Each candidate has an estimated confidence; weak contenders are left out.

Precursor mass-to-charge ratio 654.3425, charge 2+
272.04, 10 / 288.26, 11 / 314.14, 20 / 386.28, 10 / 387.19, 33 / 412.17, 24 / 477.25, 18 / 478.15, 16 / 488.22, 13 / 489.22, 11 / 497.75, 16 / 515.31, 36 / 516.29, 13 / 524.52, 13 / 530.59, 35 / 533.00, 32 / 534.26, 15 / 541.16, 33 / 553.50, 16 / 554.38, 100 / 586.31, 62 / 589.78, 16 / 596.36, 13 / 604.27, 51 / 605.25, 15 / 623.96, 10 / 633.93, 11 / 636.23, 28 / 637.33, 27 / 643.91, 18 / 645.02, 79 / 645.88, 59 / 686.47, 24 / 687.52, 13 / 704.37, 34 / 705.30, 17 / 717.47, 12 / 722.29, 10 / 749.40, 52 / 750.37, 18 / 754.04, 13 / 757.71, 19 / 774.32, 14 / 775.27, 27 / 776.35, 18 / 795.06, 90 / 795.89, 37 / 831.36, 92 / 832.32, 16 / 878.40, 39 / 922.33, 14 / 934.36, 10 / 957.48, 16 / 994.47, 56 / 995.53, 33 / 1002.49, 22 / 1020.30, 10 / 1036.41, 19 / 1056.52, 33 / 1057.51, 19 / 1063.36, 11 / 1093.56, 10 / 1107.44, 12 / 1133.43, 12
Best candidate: TVLYGGLAM(ox)NPR
Match confidence: high
Other possibilities: none found
Modified residues: oxidation on M9
Molecular formula: C57H94N16O17S
Calculated monoisotopic mass: 1306.6704 Da
Precursor error: +0.1 ppm
Bond coverage: 10 of 11
Protein match: fructose-bisphosphatase (KP509_15G024400, A0A8T2T5I1)
Taxon: Ceratopteris richardii
Order not fixed by the main ion series: T1-V2
Labelled peaks: 554.38 = y10++, 831.36 = y8, 645.02 = precursor-H2O++, 586.31 = y5-H2O, 994.47 = y9, 604.27 = y5, 704.37 = b7, 995.53 = y9 M+1, 775.27 = b8, 314.14 = b3, 1036.41 = b10, 477.25 = b4, 705.30 = b7 M+1, 497.75 = y9++, 832.32 = y8 M+1, 534.26 = b5, 605.25 = y5 M+1, 774.32 = y7, 922.33 = b9, 1133.43 = b11, 1107.44 = y10, 717.47 = y6, 386.28 = y3, 272.04 = y2

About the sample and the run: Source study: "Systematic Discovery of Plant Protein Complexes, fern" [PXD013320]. The sample was obtained from Ceratopteris richardii. Recorded for this sample: run type: fraction series; material: frond extract; extract: native extract, size exclusion chromatography. Proteins were digested with trypsin. Acquisition instrument: Orbitrap Fusion. The fragment scans are low resolution (about ±0.5 m/z).